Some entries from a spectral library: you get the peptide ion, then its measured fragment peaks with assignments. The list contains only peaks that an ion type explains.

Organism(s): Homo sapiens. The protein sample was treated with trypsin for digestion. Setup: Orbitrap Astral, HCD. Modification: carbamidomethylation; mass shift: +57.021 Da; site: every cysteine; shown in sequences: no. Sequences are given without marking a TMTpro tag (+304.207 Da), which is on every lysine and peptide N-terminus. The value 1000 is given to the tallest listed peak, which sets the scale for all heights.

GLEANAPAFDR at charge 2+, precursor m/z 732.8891
- 175.119	1000 y1
- 305.212	311 cleaved tag
- 362.235	209 b1
- 431.211	604 y8^2
- 447.323	194 a2
- 588.275	488 y5-NH3
- 604.359	398 b3
- 605.299	452 y5
- 675.395	222 b4
- 789.442	277 b5
How sure: 99%

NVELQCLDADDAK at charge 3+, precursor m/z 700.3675
- 229.119	111 internal-VE
- 246.126	162 internal-CL-CO
- 274.120	77 internal-CL
- 419.257	169 b1
- 451.317	385 y1
- 490.335	130 a2
- 518.328	109 b2
- 522.356	286 y2
- 637.383	178 y3
- 647.367	1000 b3
- 742.433	73 b4-H2O
- 752.413	68 y4
- 760.452	320 b4
- 823.457	83 y5
- 888.506	109 b5
- 938.477	88 y6
- 1031.514	63 b6-NH3
How sure: 99%

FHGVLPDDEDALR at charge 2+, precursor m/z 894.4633
- 110.071	318 Imm-H
- 175.119	394 y1
- 294.157	234 internal-HGV
- 305.213	346 cleaved tag
- 316.112	210 internal-EDA
- 359.240	1000 y3
- 424.286	268 a1
- 452.279	276 b1
- 572.181	225 internal-PDDED
- 603.307	845 y5
- 646.364	568 b3
- 717.436	153 a4
- 718.335	680 y6
- 745.433	736 b4
- 750.869	228 b11^2
- 858.509	281 b5
- 930.420	316 y8
- 1043.501	261 y9
- 1199.607	221 y11
- 1336.667	234 y12
How sure: 99%

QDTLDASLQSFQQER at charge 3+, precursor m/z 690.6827
- 120.081	456 Imm-F
- 175.119	433 y1
- 229.118	247 internal-LD
- 305.214	281 cleaved tag
- 432.218	236 y3
- 433.270	235 b1
- 548.300	903 b2
- 560.276	259 y4
- 631.346	267 b3-H2O
- 649.347	1000 b3
- 707.352	197 y5
- 762.429	250 b4
- 794.375	905 y6
- 877.462	228 b5
- 904.425	251 y7-H2O
- 922.432	394 y7
- 1017.511	386 b7-H2O
- 1035.515	647 b7
How sure: 99%